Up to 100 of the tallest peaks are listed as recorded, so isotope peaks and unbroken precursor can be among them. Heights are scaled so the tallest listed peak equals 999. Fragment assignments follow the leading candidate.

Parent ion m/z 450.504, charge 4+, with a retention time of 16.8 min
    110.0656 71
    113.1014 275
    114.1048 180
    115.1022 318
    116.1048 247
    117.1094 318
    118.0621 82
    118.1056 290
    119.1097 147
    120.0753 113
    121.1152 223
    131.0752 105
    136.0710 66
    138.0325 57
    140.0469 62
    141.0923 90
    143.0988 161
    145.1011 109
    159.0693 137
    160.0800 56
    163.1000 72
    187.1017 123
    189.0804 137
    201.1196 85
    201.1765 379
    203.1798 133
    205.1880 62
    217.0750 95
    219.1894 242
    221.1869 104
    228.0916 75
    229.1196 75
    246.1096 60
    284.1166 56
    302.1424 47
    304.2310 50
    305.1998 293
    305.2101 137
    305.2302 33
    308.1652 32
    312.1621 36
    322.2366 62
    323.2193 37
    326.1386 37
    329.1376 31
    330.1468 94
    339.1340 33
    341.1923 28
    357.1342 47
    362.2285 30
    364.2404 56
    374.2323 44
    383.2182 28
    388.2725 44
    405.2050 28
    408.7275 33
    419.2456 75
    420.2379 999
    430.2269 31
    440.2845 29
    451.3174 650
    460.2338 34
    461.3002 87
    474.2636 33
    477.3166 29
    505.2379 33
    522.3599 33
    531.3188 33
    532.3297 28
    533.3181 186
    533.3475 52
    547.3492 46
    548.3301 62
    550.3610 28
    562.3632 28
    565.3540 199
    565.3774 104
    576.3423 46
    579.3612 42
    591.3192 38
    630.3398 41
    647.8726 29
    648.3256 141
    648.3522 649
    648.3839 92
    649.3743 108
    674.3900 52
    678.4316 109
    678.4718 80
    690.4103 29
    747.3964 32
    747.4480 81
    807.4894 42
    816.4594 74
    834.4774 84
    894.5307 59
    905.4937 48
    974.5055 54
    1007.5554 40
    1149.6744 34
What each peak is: 565.3540 y2; 807.4894 y4; 894.5307 y5; 576.3423 y8++; 420.2379 b1; 533.3181 b2; 648.3522 b3; 905.4937 b6; 547.3492 y2-H2O; 548.3301 y2-NH3; 630.3398 b3-H2O; 974.5055 b7-H2O; 246.1096 internal SAS; 113.1014 reporter; 114.1048 reporter; 115.1022 reporter; 116.1048 reporter; 117.1094 reporter; 118.1056 reporter; 119.1097 reporter; 121.1152 reporter
Match: [iTRAQ8plex]-DIDVSASELNK[iTRAQ8plex] (95%)
PTMs: an iTRAQ 8-plex tag on the N-terminus and an iTRAQ 8-plex tag on K11
Formula: C63[13C]14H131N19[15N]2O27
Calculated mass: 1797.9934 Da
Bond coverage: 6 of 10
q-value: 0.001
Precursor neutral mass: 1797.987 Da

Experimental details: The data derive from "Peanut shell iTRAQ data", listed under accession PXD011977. Organism of origin: Arachis hypogaea. Experimental condition: run type: fraction series; material: shell; extract: high-pH reversed-phase peptide fraction; itraq channels: mixed treatment conditions. Proteins were subjected to digestion with trypsin. The measurements were made on TripleTOF 5600.